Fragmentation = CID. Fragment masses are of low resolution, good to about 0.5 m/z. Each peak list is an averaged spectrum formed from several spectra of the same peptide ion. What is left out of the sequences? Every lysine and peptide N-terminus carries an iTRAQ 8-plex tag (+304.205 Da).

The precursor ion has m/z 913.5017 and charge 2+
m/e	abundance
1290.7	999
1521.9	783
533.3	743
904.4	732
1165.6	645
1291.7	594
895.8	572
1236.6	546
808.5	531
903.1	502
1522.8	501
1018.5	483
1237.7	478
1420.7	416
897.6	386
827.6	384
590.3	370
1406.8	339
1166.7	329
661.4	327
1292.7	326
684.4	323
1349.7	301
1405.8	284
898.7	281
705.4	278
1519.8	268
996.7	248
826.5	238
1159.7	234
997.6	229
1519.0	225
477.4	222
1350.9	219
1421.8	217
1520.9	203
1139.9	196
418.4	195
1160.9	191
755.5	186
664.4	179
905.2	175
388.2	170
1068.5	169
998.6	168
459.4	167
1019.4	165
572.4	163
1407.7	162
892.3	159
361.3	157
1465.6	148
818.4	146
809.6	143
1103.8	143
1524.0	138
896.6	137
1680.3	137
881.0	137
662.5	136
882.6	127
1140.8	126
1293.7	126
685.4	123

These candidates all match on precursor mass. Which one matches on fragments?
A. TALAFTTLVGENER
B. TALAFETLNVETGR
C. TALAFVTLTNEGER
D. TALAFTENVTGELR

Candidate C, TALAFVTLTNEGER. Matches (b and y ions) = 12 for A, 9 for B, 14 for C and 10 for D.

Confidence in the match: 99%
Labelled peaks: {"361.3": "y3", "459.4": "b2-H2O", "477.4": "b2", "572.4": "b3-H2O", "590.3": "b3", "661.4": "b4", "662.5": "b4 iso1", "705.4": "y6", "808.5": "b5", "809.6": "b5 iso1", "818.4": "y7", "904.4": "parent-H2O^2", "1018.5": "y9", "1019.4": "y9 iso1", "1165.6": "y10", "1166.7": "y10 iso1", "1236.6": "y11", "1237.7": "y11 iso1", "1349.7": "y12", "1350.9": "y12 iso1", "1420.7": "y13", "1421.8": "y13 iso1"}